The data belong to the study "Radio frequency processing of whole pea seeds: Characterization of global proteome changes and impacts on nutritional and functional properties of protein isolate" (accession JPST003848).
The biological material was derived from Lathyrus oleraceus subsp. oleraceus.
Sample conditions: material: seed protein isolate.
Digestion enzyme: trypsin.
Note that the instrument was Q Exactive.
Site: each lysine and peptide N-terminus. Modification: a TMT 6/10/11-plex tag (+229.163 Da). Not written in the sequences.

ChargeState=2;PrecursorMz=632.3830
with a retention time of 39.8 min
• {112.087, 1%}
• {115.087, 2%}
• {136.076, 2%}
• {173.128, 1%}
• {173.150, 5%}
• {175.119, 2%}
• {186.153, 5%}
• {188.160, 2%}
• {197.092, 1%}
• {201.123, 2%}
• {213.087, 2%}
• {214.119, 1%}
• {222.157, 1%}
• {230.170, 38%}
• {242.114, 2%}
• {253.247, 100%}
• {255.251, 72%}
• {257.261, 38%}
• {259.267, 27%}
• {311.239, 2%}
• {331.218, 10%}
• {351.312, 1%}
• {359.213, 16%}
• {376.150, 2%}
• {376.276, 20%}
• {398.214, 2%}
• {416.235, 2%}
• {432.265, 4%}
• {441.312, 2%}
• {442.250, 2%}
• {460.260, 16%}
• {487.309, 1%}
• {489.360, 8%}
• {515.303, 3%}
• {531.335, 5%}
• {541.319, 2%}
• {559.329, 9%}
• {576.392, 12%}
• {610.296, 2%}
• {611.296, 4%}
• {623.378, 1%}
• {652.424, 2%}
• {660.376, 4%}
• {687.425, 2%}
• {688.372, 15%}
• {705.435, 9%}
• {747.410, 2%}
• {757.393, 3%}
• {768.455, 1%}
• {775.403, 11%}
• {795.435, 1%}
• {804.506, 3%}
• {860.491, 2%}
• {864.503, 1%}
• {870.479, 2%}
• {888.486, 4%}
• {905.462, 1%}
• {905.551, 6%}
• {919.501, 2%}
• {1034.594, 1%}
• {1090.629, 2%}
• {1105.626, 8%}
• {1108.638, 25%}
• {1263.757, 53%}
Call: ETVESLK - high
Monoisotopic mass: 1262.7488 Da; Precursor mass error: +2.1 ppm; Measured neutral mass: 1262.751 Da; Order not fixed by the main ion series: none
Peaks accounted for:
• {112.087, 1%} (unassigned)
• {115.087, 2%} (unassigned)
• {136.076, 2%} (unassigned)
• {173.128, 1%} (unassigned)
• {173.150, 5%} (unassigned)
• {175.119, 2%} (unassigned)
• {186.153, 5%} (unassigned)
• {188.160, 2%} (unassigned)
• {197.092, 1%} (unassigned)
• {201.123, 2%} (unassigned)
• {213.087, 2%} (unassigned)
• {214.119, 1%} (unassigned)
• {222.157, 1%} (unassigned)
• {230.170, 38%} (cleaved tag)
• {242.114, 2%} (unassigned)
• {253.247, 100%} (unassigned)
• {255.251, 72%} (unassigned)
• {257.261, 38%} (unassigned)
• {259.267, 27%} (unassigned)
• {311.239, 2%} (unassigned)
• {331.218, 10%} (a1)
• {351.312, 1%} (unassigned)
• {359.213, 16%} (b1)
• {376.150, 2%} (unassigned)
• {376.276, 20%} (y1)
• {398.214, 2%} (unassigned)
• {416.235, 2%} (unassigned)
• {432.265, 4%} (a2)
• {441.312, 2%} (unassigned)
• {442.250, 2%} (b2-18)
• {460.260, 16%} (b2)
• {487.309, 1%} (unassigned)
• {489.360, 8%} (y2)
• {515.303, 3%} (unassigned)
• {531.335, 5%} (a3)
• {541.319, 2%} (b3-18)
• {559.329, 9%} (b3)
• {576.392, 12%} (y3)
• {610.296, 2%} (unassigned)
• {611.296, 4%} (unassigned)
• {623.378, 1%} (parent-18^2+)
• {652.424, 2%} (unassigned)
• {660.376, 4%} (a4)
• {687.425, 2%} (y4-18)
• {688.372, 15%} (b4)
• {705.435, 9%} (y4)
• {747.410, 2%} (a5)
• {757.393, 3%} (b5-18)
• {768.455, 1%} (unassigned)
• {775.403, 11%} (b5)
• {795.435, 1%} (unassigned)
• {804.506, 3%} (y5)
• {860.491, 2%} (a6)
• {864.503, 1%} (unassigned)
• {870.479, 2%} (b6-18)
• {888.486, 4%} (b6)
• {905.462, 1%} (unassigned)
• {905.551, 6%} (y6)
• {919.501, 2%} (unassigned)
• {1034.594, 1%} (unassigned)
• {1090.629, 2%} (unassigned)
• {1105.626, 8%} (unassigned)
• {1108.638, 25%} (unassigned)
• {1263.757, 53%} (parent)